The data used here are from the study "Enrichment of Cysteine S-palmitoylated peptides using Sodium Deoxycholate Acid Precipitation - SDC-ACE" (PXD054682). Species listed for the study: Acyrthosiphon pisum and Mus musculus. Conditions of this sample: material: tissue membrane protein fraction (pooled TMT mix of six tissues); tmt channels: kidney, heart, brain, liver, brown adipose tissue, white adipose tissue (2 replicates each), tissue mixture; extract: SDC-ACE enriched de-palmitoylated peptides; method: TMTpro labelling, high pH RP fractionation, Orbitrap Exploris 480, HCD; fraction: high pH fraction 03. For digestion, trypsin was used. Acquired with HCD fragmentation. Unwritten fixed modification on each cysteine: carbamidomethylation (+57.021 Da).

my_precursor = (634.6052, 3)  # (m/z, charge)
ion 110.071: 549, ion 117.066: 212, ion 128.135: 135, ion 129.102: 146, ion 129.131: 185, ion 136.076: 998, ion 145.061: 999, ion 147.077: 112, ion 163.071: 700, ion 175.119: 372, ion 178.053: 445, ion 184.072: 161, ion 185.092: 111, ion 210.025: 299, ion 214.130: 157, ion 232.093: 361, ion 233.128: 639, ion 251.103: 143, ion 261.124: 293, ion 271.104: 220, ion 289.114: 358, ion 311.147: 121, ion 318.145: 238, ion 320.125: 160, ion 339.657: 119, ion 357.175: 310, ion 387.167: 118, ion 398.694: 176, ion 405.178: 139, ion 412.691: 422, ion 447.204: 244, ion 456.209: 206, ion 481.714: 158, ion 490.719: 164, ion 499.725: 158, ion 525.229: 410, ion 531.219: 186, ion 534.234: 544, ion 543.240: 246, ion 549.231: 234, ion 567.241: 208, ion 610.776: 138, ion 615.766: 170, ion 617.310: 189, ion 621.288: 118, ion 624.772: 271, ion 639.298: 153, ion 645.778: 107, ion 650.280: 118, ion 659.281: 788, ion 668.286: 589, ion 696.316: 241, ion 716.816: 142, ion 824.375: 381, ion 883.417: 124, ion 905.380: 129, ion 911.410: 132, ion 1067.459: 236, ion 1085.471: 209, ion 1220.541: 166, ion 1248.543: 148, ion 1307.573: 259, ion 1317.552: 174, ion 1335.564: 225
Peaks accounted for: 110.07 -> Imm-H, 136.08 -> Imm-Y, 145.06 -> y2-18, 163.07 -> y2, 185.09 -> internal SP, 214.13 -> b2, 232.09 -> y3-18, 233.13 -> internal PY-28, 251.10 -> internal SY, 261.12 -> internal PY, 289.11 -> y4-18, 311.15 -> b7-18^2, 318.15 -> internal PYG, 339.66 -> b8-18^2, 405.18 -> internal SPYG, 412.69 -> b9^2, 447.20 -> b10-18^2, 456.21 -> b10^2, 490.72 -> b11-18^2, 499.73 -> b11^2, 534.23 -> b12-18^2, 543.24 -> b12^2, 549.23 -> y6-18, 567.24 -> y6, 615.77 -> b13-18^2, 621.29 -> b7-18, 624.77 -> b13^2, 639.30 -> b7, 659.28 -> b14-18^2, 668.29 -> b14^2, 696.32 -> b8, 716.82 -> b15^2, 824.38 -> b9, 883.42 -> a10, 911.41 -> b10, 1067.46 -> b12-18, 1085.47 -> b12, 1220.54 -> a13, 1248.54 -> b13, 1307.57 -> a14, 1317.55 -> b14-18, 1335.56 -> b14
Likeliest peptide: GRHGSGSGQSSSYSPYGSGS (confidence 0.99)
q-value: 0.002 | Organism: Homo sapiens | Termini: one end was not made by the enzyme | Residues whose order the peaks leave open: G1-R2, H3-S7, Y16-S18, G19-S20